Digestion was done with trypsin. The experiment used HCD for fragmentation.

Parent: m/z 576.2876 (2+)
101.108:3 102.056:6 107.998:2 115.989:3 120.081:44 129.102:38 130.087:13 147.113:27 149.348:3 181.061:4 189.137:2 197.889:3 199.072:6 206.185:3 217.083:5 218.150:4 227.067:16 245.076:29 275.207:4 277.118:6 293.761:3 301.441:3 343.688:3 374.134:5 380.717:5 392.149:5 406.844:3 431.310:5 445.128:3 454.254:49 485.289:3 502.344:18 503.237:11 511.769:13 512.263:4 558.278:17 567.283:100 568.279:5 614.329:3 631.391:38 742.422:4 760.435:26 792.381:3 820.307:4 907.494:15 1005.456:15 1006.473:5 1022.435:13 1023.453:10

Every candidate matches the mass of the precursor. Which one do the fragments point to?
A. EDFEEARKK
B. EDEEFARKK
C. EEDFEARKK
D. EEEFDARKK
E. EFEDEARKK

A, sequence EDFEEARKK.

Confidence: near certain
Ions assigned:
101.108	imm(K)
102.056	a1
120.081	imm(F)
129.102	y1-H2O
130.087	y1-NH3
147.113	y1
217.083	a2
227.067	b2-H2O
245.076	b2
275.207	y2
277.118	FE internal
374.134	b3-H2O
380.717	y6++
392.149	b3
431.310	y3
454.254	y7++
502.344	y4
503.237	b8++
511.769	y8++
567.283	prec-H2O++
631.391	y5
742.422	y6-H2O
760.435	y6
907.494	y7
1005.456	b8